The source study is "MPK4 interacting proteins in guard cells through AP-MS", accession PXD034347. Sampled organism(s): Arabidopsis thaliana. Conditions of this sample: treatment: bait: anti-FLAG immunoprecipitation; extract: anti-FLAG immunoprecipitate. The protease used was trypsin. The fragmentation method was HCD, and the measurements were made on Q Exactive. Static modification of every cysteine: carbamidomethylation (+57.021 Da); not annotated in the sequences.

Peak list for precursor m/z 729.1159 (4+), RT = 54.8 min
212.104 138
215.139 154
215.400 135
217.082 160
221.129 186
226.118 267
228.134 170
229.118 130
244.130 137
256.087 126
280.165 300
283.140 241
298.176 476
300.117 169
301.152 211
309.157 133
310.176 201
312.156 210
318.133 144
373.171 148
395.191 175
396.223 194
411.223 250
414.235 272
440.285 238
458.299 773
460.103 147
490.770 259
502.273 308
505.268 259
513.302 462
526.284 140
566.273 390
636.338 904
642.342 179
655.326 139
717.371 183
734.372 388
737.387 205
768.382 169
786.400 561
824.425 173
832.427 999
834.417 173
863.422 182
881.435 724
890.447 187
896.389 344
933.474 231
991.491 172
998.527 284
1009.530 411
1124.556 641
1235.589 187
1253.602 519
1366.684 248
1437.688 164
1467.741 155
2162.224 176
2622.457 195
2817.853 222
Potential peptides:
1. DGKLVESGFTTDPVTIEN(+0.98)KGSTPQTYK	almost certain
Elemental formula: C127H201N31O47
Calculated mass: 2912.4291 Da
Mass error: +1.8 ppm
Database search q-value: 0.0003
Residues the ladder does not order: D1-K3, S7-G8, T10-D12, P13-V14, P23-Q24, Y26-K27
Fragment matches: 215.139 [TI internal] | 217.082 [ES internal] | 226.118 [PQ internal] | 229.118 [VE internal] | 244.130 [N(+0.98)K internal] | 280.165 [PVT-H2O internal] | 283.140 [b3-H2O] | 298.176 [PVT internal] | 301.152 [b3] | 310.176 [y2] | 312.156 [DPV internal] | 373.171 [EN(+0.98)K internal] | 396.223 [b4-H2O] | 411.223 [y3] | 414.235 [b4] | 505.268 [y9 2+] | 513.302 [b5] | 636.338 [y5] | 642.342 [b6] | 655.326 [PVTIEN(+0.98) internal] | 734.372 [y13 2+] | 737.387 [y6] | 768.382 [b8-H2O] | 786.400 [b8] | 824.425 [y7] | 832.427 [y15 2+] | 863.422 [y8-H2O] | 881.435 [y8] | 933.474 [b9] | 1009.530 [y9] | 1124.556 [y10] | 1235.589 [y11-H2O] | 1253.602 [y11] | 1366.684 [y12] | 1467.741 [y13]